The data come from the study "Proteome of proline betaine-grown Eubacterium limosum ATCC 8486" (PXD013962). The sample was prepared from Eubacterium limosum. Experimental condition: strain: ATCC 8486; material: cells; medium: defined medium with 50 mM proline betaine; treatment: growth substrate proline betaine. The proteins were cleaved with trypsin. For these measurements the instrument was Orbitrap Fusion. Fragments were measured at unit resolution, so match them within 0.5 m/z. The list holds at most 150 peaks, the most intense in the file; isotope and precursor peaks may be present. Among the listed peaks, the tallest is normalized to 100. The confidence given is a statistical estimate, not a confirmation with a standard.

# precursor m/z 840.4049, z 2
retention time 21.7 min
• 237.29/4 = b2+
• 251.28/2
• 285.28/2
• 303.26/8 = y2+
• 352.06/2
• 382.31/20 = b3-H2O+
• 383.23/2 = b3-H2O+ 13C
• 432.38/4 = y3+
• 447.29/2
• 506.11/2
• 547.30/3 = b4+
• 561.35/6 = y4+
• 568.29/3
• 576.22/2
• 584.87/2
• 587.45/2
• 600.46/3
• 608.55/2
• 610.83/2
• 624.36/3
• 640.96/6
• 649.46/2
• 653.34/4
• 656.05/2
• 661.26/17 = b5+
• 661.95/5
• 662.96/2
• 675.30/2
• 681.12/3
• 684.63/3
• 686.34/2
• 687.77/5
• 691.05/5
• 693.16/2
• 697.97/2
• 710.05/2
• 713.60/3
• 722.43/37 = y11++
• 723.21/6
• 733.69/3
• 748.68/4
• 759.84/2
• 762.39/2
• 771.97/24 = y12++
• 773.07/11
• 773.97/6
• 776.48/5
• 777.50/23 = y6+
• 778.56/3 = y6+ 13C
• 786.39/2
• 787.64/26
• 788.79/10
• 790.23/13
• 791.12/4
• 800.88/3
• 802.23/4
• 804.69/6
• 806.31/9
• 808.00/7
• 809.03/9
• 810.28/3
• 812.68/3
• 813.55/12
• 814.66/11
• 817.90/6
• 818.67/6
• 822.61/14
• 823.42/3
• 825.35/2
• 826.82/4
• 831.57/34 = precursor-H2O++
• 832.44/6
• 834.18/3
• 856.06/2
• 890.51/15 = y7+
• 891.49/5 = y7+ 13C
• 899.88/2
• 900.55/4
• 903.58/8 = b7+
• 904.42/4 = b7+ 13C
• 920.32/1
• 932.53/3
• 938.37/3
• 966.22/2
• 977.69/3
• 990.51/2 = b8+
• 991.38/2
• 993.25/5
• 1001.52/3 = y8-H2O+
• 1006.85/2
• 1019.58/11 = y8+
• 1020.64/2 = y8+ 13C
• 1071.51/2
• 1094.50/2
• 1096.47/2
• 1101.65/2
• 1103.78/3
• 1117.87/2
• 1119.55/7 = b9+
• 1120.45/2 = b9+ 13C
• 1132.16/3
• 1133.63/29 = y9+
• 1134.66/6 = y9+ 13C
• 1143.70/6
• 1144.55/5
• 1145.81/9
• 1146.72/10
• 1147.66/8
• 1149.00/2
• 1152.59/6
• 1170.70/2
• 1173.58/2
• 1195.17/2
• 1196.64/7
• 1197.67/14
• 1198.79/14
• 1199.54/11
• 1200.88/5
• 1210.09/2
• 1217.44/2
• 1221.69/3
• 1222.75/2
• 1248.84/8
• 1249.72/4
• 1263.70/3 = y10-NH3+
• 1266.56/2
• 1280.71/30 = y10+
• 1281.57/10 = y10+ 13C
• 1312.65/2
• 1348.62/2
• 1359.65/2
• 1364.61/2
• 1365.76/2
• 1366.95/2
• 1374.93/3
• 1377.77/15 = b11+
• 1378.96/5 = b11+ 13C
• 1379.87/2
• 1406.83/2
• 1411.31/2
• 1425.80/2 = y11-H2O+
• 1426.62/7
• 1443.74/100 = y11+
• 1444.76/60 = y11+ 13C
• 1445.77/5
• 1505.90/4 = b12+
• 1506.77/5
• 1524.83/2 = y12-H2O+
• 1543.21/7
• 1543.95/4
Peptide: HVYFNELSEEEKR, probability 99%
PTMs: none | Chemical formula: C74H110N20O25 | Calculated monoisotopic mass: 1678.7951 Da | Mass error: +0.1 ppm | Matched intensity: 51% | Backbone bonds with an ion: 12 of 12 | Order not fixed by the main ion series: none